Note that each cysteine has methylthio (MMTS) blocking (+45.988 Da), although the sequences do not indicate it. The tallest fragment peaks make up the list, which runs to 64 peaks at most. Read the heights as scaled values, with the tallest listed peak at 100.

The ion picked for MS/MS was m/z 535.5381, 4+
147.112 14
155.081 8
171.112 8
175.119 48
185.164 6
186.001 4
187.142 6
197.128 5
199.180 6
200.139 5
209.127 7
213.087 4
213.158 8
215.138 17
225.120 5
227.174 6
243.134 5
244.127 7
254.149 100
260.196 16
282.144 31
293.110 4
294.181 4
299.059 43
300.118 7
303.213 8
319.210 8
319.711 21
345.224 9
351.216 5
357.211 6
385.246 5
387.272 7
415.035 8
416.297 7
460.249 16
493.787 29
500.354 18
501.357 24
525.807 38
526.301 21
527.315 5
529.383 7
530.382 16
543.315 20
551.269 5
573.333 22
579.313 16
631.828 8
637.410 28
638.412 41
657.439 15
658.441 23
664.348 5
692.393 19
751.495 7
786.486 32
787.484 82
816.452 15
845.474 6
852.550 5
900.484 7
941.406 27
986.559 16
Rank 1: IKDPDEENIVGLDKIDVAR - 99%
Molecular formula: C92H155N25O33 | Theoretical neutral mass: 2138.1219 Da | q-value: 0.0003 | Protein: Protein EFR3 (EFR3, Q03653) | Observed mass: 2138.123 Da
Ion assignments: 175.12 (y1); 493.79 (y9^2); 941.41 (b8); 573.33 (y5); 543.32 (y10^2); 460.25 (y4); 986.56 (y9); 816.45 (y7); 345.22 (y3); 357.21 (b3); 351.22 (y6^2); 551.27 (b5-H2O)

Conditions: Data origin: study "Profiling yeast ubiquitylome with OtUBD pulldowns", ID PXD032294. organism=Saccharomyces cerevisiae. Sample details: material: whole cell lysate, affinity pulldown eluate; medium: YPD; time: mid-exponential phase. Proteolytic enzyme: trypsin. Note that the instrument was Q Exactive.